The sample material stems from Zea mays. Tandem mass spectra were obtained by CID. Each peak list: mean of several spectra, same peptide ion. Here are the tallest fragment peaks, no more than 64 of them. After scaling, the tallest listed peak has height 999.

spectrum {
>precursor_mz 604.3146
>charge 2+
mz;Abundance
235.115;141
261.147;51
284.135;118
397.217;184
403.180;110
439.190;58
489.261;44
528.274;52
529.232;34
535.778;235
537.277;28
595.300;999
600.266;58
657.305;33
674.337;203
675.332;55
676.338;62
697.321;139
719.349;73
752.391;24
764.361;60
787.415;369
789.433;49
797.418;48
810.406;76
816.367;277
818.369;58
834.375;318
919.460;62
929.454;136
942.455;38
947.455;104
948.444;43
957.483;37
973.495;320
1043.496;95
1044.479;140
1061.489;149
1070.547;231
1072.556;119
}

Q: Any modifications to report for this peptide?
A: Negative.

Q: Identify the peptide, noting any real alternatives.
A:
1) HPWIANDLNK - very high

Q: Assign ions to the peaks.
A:
235.115,b2
261.147,y2
284.135,int. PW
397.217,int. PWI
403.180,b3-H2O
489.261,y4
535.778,y9++
595.300,parent-H2O++
657.305,y6-NH3
674.337,y6
675.332,y6 isotope
697.321,int. PWIAND
719.349,b6
787.415,y7
816.367,b7-H2O
834.375,b7
919.460,a8
929.454,b8-H2O
947.455,b8
948.444,b8 isotope
973.495,y8
1043.496,b9-H2O
1044.479,b9-NH3
1061.489,b9
1070.547,y9

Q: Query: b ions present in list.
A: b2, b6, b7, b8 and b9.

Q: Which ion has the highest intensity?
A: m/z: 595.300 | Ion: parent-H2O++ | Description: the whole peptide after loss of water

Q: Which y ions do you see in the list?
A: y2, y4, y6, y7, y8 and y9.

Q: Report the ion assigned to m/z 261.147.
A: At m/z 261.147: y2, corresponding to the last 2 residues (NK), charge 1+.